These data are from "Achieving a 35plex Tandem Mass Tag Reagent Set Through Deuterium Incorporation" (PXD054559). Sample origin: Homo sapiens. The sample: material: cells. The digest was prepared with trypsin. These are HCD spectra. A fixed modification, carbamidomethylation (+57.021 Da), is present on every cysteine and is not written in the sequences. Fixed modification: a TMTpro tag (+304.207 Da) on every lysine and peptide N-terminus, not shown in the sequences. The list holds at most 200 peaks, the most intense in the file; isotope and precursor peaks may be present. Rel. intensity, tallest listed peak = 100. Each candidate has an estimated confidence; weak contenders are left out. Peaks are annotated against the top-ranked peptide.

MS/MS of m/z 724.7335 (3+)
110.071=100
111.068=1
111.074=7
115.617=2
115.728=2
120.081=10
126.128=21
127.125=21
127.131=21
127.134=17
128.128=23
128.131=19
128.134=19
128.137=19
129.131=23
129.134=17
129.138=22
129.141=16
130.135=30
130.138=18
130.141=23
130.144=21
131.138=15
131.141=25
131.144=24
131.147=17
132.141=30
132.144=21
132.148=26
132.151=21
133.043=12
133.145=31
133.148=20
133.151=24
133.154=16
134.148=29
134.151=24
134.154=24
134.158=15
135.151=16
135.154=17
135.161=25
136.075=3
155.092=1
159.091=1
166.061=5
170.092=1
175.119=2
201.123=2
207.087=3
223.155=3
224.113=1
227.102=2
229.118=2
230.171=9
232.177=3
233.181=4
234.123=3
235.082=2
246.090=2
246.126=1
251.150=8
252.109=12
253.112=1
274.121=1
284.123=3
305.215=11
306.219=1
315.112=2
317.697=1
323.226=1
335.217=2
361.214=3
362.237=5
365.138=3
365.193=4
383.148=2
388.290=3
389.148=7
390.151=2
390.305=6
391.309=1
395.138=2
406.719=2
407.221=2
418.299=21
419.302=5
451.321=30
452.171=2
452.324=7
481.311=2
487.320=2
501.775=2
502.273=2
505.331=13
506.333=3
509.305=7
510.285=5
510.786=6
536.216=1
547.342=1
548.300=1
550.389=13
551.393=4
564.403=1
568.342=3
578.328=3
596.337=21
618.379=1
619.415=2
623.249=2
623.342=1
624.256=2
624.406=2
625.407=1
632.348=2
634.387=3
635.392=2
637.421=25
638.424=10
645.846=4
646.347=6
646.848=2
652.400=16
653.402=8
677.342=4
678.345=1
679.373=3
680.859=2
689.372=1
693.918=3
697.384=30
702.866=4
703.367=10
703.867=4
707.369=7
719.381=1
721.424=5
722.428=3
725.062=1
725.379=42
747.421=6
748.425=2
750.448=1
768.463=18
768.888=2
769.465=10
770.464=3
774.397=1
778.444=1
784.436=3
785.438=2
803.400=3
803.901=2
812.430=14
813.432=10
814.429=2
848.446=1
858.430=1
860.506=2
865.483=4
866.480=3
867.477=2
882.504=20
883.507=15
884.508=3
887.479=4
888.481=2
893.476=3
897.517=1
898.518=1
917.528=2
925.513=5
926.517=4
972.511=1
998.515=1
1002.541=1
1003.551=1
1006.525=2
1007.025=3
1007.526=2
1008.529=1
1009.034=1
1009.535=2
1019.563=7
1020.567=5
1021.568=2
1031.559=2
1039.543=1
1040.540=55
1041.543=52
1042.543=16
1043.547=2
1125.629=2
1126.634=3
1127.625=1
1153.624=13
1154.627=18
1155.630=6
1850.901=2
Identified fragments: y1 +K (451.321); y2 +V (550.389); y3 +S (637.421); y4 +M (768.463); y5 +N (882.504); y6 +H (1019.563); y6++ (510.285); b1 +I (418.299); b2 +S (505.331); b3 +F (652.400); b4 +C (812.430); b5 +L (925.513); b6 +D (1040.540); b7 +I (1153.624); b8++ +H (645.846); b9++ +N (702.866); y3-H2O (619.415); y4-H2O (750.448); y5-NH3 (865.483); y6-NH3 (1002.541); y6-NH3++ (501.775); b2-H2O (487.320); b3-H2O (634.387); a1 (390.305); a3 (624.406); a4 (784.436); a5 (897.517); a7 (1125.629); LD-CO internal (201.123); IH-CO internal (223.155); HN-CO internal (224.113); LD internal (229.118); NM internal (246.090); CL-CO internal (246.126); IH internal (251.150); HN internal (252.109); CL internal (274.121); IHN internal (365.193); HNM internal (383.148); CLD internal (389.148); SFC internal (395.138); FCLD internal (536.216); imm H (110.071); imm F (120.081); imm C(cam) (133.043); tag ion (305.215); reporter ion (126.128); reporter ion (127.125); reporter ion (127.131); reporter ion (127.134); reporter ion (128.128); reporter ion (128.131); reporter ion (128.134); reporter ion (128.137); reporter ion (129.131); reporter ion (129.134); reporter ion (129.138); reporter ion (129.141); reporter ion (130.135); reporter ion (130.138); reporter ion (130.141); reporter ion (130.144); reporter ion (131.138); reporter ion (131.141); reporter ion (131.144); reporter ion (131.147); reporter ion (132.141); reporter ion (132.144); reporter ion (132.148); reporter ion (132.151); reporter ion (133.145); reporter ion (133.148); reporter ion (133.151); reporter ion (133.154); reporter ion (134.148); reporter ion (134.151); reporter ion (134.154); reporter ion (134.158); reporter ion (135.151); reporter ion (135.154); reporter ion (135.161); imm H isotope (111.074); HN internal isotope (253.112); tag ion isotope (306.219); CLD internal isotope (390.151); a1 isotope (391.309); b1 isotope (419.302); y1 isotope (452.324); y6-NH3++ isotope (502.273); b2 isotope (506.333); y6++ isotope (510.786); y2 isotope (551.393); a3 isotope (625.407); b3-H2O isotope (635.392); y3 isotope (638.424); b8++ isotope (646.347); b8++ 2nd isotope (646.848); b3 isotope (653.402); y4 isotope (769.465); y4 2nd isotope (770.464); a4 isotope (785.438); b4 isotope (813.432); b4 2nd isotope (814.429); y5-NH3 isotope (866.480); y5-NH3 2nd isotope (867.477); y5 isotope (883.507); y5 2nd isotope (884.508); a5 isotope (898.518); b5 isotope (926.517); y6-NH3 isotope (1003.551); y6 isotope (1020.567); y6 2nd isotope (1021.568); b6 isotope (1041.543); b6 2nd isotope (1042.543); b6 3rd isotope (1043.547); a7 isotope (1126.634); b7 isotope (1154.627); b7 2nd isotope (1155.630)
Candidate sequences:
1. ISFCLDIHNMSVK (0.99)
Calculated mass: 2171.1728 Da
Mass error: +2.7 ppm
Matched intensity: 83%
Bonds covered: 12 of 12
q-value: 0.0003
Residues whose order the peaks leave open: none